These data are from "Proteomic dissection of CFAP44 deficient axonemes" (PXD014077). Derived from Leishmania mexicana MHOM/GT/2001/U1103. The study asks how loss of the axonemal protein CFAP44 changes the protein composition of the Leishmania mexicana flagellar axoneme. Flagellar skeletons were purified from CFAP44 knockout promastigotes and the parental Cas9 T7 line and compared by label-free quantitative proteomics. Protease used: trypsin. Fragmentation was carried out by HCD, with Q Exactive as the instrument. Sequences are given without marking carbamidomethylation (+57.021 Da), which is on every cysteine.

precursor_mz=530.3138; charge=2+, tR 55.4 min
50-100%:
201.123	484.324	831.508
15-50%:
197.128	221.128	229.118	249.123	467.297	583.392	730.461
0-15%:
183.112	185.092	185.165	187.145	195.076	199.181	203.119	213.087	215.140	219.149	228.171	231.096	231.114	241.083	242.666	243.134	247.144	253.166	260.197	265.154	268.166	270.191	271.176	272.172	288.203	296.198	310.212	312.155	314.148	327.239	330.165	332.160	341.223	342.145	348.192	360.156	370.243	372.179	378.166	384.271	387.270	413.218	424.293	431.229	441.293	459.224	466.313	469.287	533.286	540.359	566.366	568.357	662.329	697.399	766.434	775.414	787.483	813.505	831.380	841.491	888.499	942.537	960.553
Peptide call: VETFVPVLR - 99%
Mods: none
Formula: C50H82N12O13
Theoretical neutral mass: 1058.6124 Da
Precursor mass error: +0.6 ppm
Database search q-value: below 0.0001
From protein: TOG domain-containing protein (LMXM_18_0820, E9ARL9)
Location: 2591-2599
Neutral mass: 1058.613 Da
Annotated peaks: 288.203 = y2, 387.270 = y3, 484.324 = y4, 242.666 = y4^2, 583.392 = y5, 730.461 = y6, 831.508 = y7, 960.553 = y8, 229.118 = b2, 330.165 = b3, 270.191 = y2-H2O, 271.176 = y2-NH3, 370.243 = y3-NH3, 466.313 = y4-H2O, 467.297 = y4-NH3, 566.366 = y5-NH3, 813.505 = y7-H2O, 942.537 = y8-H2O, 312.155 = b3-H2O, 459.224 = b4-H2O, 201.123 = a2, 197.128 = int(VP), 213.087 = int(ET-H2O), 219.149 = int(FV-CO), 221.128 = int(TF-CO), 231.096 = int(ET), 231.114 = int(TF-H2O), 247.144 = int(FV), 249.123 = int(TF), 296.198 = int(VPV), 310.212 = int(PVL), 348.192 = int(TFV), 360.156 = int(ETF-H2O), 378.166 = int(ETF)